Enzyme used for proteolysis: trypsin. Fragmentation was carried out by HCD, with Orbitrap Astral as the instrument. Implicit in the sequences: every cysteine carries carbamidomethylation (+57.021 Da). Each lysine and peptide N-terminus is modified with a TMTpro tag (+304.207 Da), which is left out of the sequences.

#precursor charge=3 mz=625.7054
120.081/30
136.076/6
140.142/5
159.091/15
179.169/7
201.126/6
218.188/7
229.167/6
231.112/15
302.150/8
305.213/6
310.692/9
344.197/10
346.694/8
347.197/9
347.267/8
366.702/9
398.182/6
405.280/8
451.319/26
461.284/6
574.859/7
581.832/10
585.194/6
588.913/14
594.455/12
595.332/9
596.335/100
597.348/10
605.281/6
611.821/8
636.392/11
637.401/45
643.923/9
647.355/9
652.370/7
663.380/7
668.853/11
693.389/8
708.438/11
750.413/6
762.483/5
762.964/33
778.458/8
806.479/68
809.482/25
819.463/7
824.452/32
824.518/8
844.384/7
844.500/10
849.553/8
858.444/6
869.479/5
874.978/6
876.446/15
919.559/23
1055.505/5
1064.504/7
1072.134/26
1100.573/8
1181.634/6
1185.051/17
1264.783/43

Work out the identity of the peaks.
451.319 → y1 +K
637.401 → y2 +W
708.438 → y3 +A
809.482 → y4 +T
596.335 → b3 +GAY
693.389 → b4 +P
806.479 → b5 +I
919.559 → b6 +I
310.692 → y2-17^2
405.280 → a2
120.081 → immonium F
136.076 → immonium Y
159.091 → immonium W
305.213 → intact tag

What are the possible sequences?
{"GAYPIIFTAWK": "99%"}

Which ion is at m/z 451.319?
The identity of the m/z 451.319 peak is y1: the last residue (K), charge 1+.

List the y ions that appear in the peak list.
y1, y2, y3 and y4.